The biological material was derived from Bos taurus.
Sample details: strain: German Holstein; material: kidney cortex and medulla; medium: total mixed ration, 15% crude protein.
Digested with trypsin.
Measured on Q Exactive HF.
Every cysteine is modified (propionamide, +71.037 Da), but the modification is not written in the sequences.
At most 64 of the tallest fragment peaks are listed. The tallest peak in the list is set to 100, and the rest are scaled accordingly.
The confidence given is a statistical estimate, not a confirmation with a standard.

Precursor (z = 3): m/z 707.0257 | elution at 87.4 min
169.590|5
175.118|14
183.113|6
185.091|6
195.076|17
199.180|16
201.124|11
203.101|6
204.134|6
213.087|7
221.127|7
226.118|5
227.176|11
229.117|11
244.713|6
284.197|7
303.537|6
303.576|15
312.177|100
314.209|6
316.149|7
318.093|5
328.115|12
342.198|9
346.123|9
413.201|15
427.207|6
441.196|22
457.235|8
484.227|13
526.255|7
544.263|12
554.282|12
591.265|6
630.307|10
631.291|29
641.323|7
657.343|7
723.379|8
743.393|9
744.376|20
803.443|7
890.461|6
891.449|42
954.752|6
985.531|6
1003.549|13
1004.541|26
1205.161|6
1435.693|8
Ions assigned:
m/z 175.118: y1 +R
m/z 312.177: y2 +H
m/z 427.207: y3 +N[Deamidated]
m/z 484.227: y4 +G
m/z 631.291: y5 +F
m/z 316.149: y5(2+)
m/z 744.376: y6 +L
m/z 891.449: y7 +F
m/z 1004.541: y8 +L
m/z 346.123: b3 +ETD
m/z 213.087: b2-H2O
m/z 328.115: b3-H2O
m/z 441.196: b4-H2O
m/z 554.282: b5-H2O
m/z 203.101: a2
m/z 183.113: int. SL-H2O
m/z 199.180: int. LL-CO
m/z 201.124: int. SL
m/z 227.176: int. LL
m/z 229.117: int. DL
m/z 314.209: int. SLL
m/z 318.093: int. DDS
Suggested sequence: ETDLLLDDSLLFLFGN[Deamidated]HR
Reliability: high, 99%
Formula: C96H147N23O31; Calculated monoisotopic mass: 2118.0633 Da; Error: -3.8 ppm; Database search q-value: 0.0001; Source protein: Peroxiredoxin-5, mitochondrial (PRDX5, Q9BGI1); Location: 165-182; Species: Bos taurus; Stretches of unproven order: E1-D3, L4-L10